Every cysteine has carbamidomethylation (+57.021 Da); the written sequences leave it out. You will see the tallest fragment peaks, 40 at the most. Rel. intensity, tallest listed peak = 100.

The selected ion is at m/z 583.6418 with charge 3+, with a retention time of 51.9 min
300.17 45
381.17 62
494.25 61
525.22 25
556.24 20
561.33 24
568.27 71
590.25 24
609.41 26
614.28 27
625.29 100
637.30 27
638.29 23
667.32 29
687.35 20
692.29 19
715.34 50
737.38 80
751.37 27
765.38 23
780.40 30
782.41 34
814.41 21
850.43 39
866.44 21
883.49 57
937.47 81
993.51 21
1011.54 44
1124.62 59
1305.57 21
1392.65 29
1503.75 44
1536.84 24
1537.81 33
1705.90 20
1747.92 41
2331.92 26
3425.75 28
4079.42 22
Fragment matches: [(609.41, "y5+"), (883.49, "y7+ +NC"), (1011.54, "y8+ +Q"), (1124.62, "y9+ +L"), (381.17, "b3+ +GHW"), (494.25, "b4+ +L"), (625.29, "b5+ +M"), (866.44, "b7+ +LQ"), (1503.75, "b12+"), (1537.81, "y12-NH3+"), (525.22, "int(NCHL)"), (568.27, "int(HWLM)")]
Putative peptide: GHWLMLQNCHLLVK [0.99]
Modified residues: only the fixed ones
Theoretical neutral mass: 1747.9014 Da
Matched intensity: 41%
Bonds covered: 7 of 13
Observed mass: 1747.904 Da

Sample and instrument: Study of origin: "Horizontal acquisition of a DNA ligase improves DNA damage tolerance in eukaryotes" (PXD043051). The sample comes from Adineta vaga. Sample conditions: material: whole animal soluble protein extract. The peptides result from digestion with trypsin. The measurements were made on timsTOF Pro.